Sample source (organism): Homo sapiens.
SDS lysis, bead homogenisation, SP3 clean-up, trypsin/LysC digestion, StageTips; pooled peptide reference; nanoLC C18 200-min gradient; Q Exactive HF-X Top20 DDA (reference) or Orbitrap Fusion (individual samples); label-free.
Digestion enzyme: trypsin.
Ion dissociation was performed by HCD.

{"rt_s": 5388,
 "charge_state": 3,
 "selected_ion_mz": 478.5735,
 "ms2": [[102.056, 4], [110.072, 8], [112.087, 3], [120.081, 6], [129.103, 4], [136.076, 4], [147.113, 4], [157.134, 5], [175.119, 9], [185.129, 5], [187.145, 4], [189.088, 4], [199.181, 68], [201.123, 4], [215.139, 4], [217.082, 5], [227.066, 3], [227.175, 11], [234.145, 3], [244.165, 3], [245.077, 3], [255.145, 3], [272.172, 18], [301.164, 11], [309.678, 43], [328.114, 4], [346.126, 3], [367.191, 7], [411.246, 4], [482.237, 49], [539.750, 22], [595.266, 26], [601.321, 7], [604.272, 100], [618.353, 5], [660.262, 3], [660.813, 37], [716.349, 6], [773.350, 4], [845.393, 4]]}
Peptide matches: {"LIEDTEDW(kyn)RPR": "90%"}
PTMs: oxidation to kynurenine on W8
From protein: PDZ and LIM domain protein 5 (PDLIM5, Q96HC4)
Protein positions: 264-274
Taxon: Homo sapiens
Measured neutral mass: 1432.699 Da
Residues the ladder does not order: T5-E6, W8-R9
Fragment annotation:
175.119 → y1
272.172 → y2
618.353 → y4
309.678 → y4 2+
367.191 → y5 2+
482.237 → y7 2+
539.750 → y8 2+
604.272 → y9 2+
660.813 → y10 2+
227.175 → b2
255.145 → y2-NH3
411.246 → y3-NH3
601.321 → y4-NH3
301.164 → y4-NH3 2+
716.349 → y5-NH3
845.393 → y6-NH3
595.266 → y9-H2O 2+
199.181 → a2
189.088 → int(DT-CO)
217.082 → int(DT)
227.066 → int(ED-H2O)
245.077 → int(ED)
328.114 → int(EDT-H2O)
346.126 → int(EDT)
102.056 → imm(E)
112.087 → imm(R-NH3)